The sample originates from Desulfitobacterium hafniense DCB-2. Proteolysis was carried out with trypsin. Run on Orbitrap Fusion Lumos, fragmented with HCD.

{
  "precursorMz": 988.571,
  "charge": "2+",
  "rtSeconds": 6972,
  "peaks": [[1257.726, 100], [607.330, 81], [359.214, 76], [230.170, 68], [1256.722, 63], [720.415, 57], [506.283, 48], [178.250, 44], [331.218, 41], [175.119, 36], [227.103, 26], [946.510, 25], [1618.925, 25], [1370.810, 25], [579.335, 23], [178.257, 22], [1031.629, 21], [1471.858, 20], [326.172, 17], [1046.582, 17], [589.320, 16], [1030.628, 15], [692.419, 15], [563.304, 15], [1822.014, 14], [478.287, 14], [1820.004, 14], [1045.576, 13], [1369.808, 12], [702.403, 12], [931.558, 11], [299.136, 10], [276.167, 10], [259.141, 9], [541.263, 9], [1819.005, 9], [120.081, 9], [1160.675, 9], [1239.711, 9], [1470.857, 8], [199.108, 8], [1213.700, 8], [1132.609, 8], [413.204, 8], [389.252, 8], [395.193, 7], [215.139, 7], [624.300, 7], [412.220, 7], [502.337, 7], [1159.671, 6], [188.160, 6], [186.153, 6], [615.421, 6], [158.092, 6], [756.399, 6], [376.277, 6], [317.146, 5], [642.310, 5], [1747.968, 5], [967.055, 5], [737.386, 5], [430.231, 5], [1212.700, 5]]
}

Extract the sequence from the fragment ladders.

The precursor ion (m/z 988.571, charge 2+) has a neutral mass of 1975.127 Da.

From the C-terminus, the y series, with water plus one proton (19.018) as its origin:
y1 175.119: +156.101 = R
y2 276.167: +101.048 = T
y3 389.252: +113.085 = L/I
y4 502.337: +113.085 = L/I
y5 615.421: +113.084 = L/I
y ion 931.558: +316.137 = a gap that could be C(+57.02) + R
y ion 1030.628: +99.070 = V
y ion 1159.671: +129.043 = E
y ion 1256.722: +97.051 = P
y ion 1369.808: +113.086 = L/I
y ion 1470.857: +101.049 = T
Mass difference, last y ion to MH+: 505.28 = a gap that could be E + F, after taking off the terminal +229.16

The b-ion series, read from the N-terminus, with a start of 1.007 (one proton):
b1 359.214: +358.207 = E with the terminal +229.16
b2 506.283: +147.069 = F
b3 607.330: +101.047 = T
b4 720.415: +113.085 = L/I
b6 946.510: +226.095 = a gap that could be E + P
b7 1045.576: +99.066 = V
b8 1132.609: +87.033 = S

Joining the ladders at b 1132.609 and y 615.421: 229.11 = a gap that could be Q + T

Combined: [TMT6plex]-EFTLPEVS<gap 229.11>LLLTR. These steps give only the mass of each gap. Mass does not tell L from I, so L stands for either.

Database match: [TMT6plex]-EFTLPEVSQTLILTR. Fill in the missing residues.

QT weighs 229.106, for the gap of 229.11.
Peptide mass: 1975.119 Da (calculated).

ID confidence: almost certain
Annotated peaks:
ion	m/z
immonium F	120.081
y1-NH3+	158.092
y1+	175.119
int(PE-CO)	199.108
int(TL)	215.139
int(PE)	227.103
tag ion	230.170
y2-NH3+	259.141
y2+	276.167
int(SQT-H2O)	299.136
int(SQT)	317.146
int(PEV)	326.172
a1+	331.218
b1+	359.214
y3+	389.252
int(PEVS)	413.204
int(SQTL)	430.231
a2+	478.287
y4+	502.337
b2+	506.283
int(PEVSQ)	541.263
a3+	579.335
b3-H2O+	589.320
b3+	607.330
y5+	615.421
int(PEVSQT)	642.310
a4+	692.419
b4-H2O+	702.403
b4+	720.415
y8+	931.558
b6+	946.510
y9+	1030.628
b7+	1045.576
b7+ 13C	1046.582
b8+	1132.609
y10+	1159.671
y10+ 13C	1160.675
y11+	1256.722
y12+	1369.808
y13+	1470.857